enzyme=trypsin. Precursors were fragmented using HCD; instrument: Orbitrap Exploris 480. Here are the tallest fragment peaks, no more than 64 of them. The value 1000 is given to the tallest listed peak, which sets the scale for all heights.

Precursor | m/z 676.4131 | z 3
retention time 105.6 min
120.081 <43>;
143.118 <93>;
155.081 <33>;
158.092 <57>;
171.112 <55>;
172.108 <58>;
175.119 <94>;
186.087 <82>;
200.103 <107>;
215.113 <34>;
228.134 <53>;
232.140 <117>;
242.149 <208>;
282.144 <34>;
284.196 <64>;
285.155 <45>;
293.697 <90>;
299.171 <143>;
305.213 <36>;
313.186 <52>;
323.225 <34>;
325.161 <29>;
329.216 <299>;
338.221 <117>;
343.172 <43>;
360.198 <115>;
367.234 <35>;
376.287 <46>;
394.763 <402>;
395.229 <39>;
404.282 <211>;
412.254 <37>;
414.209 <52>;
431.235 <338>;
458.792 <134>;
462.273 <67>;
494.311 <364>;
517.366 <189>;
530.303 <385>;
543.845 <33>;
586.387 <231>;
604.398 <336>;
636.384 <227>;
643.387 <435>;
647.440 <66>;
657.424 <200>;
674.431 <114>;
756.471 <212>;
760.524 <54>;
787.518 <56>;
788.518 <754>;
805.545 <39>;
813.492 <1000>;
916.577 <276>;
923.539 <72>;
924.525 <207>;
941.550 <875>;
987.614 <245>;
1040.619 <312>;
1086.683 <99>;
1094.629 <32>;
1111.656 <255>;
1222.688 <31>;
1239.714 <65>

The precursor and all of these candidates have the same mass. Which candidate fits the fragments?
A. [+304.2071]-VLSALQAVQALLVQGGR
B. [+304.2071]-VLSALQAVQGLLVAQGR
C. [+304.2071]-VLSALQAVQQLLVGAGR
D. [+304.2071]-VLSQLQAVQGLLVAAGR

The answer is B, [+304.2071]-VLSALQAVQGLLVAQGR. Matched b and y ions stand at 14 for A, 19 for B, 15 for C and 6 for D.

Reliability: 99%
Assigned peaks:
  143.118 int(AV-CO)
  158.092 y1-NH3
  171.112 int(AV)
  172.108 int(QA-CO)
  175.119 y1
  186.087 int(QG)
  200.103 int(QA)
  215.113 y2-NH3
  228.134 int(VQ)
  232.140 y2
  242.149 int(LQ)
  284.196 int(GLL)
  285.155 int(VQG)
  299.171 int(QAV)
  305.213 whole tag
  313.186 int(ALQ)
  343.172 y3-NH3
  360.198 y3
  376.287 a1
  404.282 b1
  412.254 int(LQAV)
  414.209 y4-NH3
  431.235 y4
  517.366 b2
  530.303 y5
  586.387 b3-H2O
  604.398 b3
  643.387 y6
  657.424 b4-H2O
  756.471 y7
  760.524 a5
  788.518 b5
  813.492 y8
  916.577 b6
  924.525 y9-NH3
  941.550 y9
  987.614 b7
  1040.619 y10
  1086.683 b8
  1094.629 y11-NH3
  1111.656 y11
  1222.688 y12-NH3
  1239.714 y12